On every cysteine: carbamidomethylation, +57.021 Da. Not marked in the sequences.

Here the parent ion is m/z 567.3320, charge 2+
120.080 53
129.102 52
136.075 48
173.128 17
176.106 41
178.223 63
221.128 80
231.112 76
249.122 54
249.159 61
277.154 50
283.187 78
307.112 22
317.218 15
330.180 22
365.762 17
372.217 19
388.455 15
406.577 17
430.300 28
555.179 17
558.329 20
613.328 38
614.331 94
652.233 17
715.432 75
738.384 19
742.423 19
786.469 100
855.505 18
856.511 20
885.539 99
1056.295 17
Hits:
- FTVAAVDLGIK	secure
Monoisotopic mass: 1132.6492 Da; Precursor mass error: +0.2 ppm; Matched intensity: 49%; Cleavages seen: 5 of 10; Source protein: Carbamoyl phosphate synthase small chain (carA, I7G8A7); Species: Mycolicibacterium smegmatis; Order taken from the database: F1-T2, A5-D7, G9-K11
Peak identities: 120.08 immonium F; 129.10 y1-H2O; 221.13 a2; 231.11 b2-H2O; 249.12 b2; 317.22 y3; 330.18 b3-H2O; 430.30 y4; 558.33 parent-H2O(2+); 715.43 y7; 786.47 y8; 885.54 y9

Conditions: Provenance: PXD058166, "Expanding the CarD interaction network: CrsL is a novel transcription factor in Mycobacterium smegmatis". Taxonomy: Mycolicibacterium smegmatis. Sample details: material: cells; genotype: wild type (untagged); time: stationary phase (24 h); medium: Middlebrook 7H9 with 0.2% glycerol and 0.05% Tween 80; extract: anti-FLAG immunoprecipitation eluate. The protease here was trypsin. These are HCD spectra acquired on Orbitrap Fusion Lumos.